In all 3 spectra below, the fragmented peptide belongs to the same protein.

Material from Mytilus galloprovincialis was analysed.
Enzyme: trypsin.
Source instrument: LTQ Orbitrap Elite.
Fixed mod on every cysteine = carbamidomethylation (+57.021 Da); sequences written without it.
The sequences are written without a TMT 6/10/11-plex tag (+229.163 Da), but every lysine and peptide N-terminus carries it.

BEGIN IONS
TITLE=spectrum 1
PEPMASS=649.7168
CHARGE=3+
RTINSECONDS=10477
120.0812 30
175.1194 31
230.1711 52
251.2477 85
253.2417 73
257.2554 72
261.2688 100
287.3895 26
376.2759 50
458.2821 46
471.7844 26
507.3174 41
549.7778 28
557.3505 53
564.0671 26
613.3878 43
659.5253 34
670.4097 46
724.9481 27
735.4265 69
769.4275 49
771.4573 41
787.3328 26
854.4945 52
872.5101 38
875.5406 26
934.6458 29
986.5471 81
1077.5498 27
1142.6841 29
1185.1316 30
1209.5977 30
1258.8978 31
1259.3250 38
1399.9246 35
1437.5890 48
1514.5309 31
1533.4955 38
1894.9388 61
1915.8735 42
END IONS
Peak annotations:
* 376.2759 = y1 +K
* 507.3174 = y2 +M
* 735.4265 = y4 +EV
* 613.3878 = b4
* 670.4097 = b5 +G
* 771.4573 = b6 +T
* 872.5101 = b7 +T
* 986.5471 = b8 +N
* 854.4945 = b7-H2O
* 230.1711 = intact tag
Best candidate: VNIGGTTNLLEVMK
Conf.: 0.99

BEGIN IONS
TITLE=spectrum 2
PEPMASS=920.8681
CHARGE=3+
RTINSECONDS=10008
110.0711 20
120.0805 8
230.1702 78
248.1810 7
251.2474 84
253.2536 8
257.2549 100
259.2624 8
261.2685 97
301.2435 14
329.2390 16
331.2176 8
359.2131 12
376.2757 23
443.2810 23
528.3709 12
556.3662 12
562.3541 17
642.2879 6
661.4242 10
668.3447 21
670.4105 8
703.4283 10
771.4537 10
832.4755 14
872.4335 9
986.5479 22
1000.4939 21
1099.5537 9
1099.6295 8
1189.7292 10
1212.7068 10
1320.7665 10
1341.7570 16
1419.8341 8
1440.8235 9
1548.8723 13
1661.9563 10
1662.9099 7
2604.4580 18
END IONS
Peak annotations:
* 376.2757 = y1 +K
* 703.4283 = y4 +NNV
* 832.4755 = y5 +E
* 1189.7292 = y6 +K
* 1320.7665 = y7 +M
* 1419.8341 = y8 +V
* 1548.8723 = y9 +E
* 1661.9563 = y10 +L
* 329.2390 = b1 +V
* 443.2810 = b2 +N
* 556.3662 = b3 +I
* 670.4105 = b5 +GG
* 771.4537 = b6 +T
* 986.5479 = b8 +TN
* 1099.6295 = b9 +L
* 1212.7068 = b10 +L
* 1341.7570 = b11 +E
* 1440.8235 = b12 +V
* 301.2435 = a1
* 528.3709 = a3
* 230.1702 = intact tag
Best candidate: VNIGGTTNLLEVMKENNVK
Conf.: 0.99

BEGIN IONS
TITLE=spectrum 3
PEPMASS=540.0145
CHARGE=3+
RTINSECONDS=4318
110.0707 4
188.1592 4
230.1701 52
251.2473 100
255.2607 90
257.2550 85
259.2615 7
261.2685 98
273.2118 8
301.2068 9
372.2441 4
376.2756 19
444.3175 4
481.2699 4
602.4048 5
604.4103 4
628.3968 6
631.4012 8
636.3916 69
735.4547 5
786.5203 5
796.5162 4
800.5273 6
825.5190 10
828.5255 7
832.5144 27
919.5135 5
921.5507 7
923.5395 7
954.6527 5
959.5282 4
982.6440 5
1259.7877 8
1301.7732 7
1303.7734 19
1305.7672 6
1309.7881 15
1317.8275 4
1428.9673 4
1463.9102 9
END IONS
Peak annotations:
* 376.2756 = y1 +K
* 636.3916 = y3 +PY
* 735.4547 = y4 +V
* 832.5144 = y5 +P
* 1317.8275 = y8 +AGK
* 301.2068 = b1 +A
* 372.2441 = b2 +A
* 786.5203 = b4 +GK
* 982.6440 = b6 +PV
* 273.2118 = a1
* 954.6527 = a6
* 230.1701 = intact tag
Best candidate: AAGKPVPYK
Conf.: 0.99

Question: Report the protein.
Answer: UDP-glucose 4-epimerase (MGAL_10B002216, A0A8B6EYS4).

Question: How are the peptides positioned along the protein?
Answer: VNIGGTTNLLEVMK (130-143), VNIGGTTNLLEVMKENNVK (130-148), AAGKPVPYK (310-318).

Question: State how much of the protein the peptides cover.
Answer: 28 out of 374 residues (7%).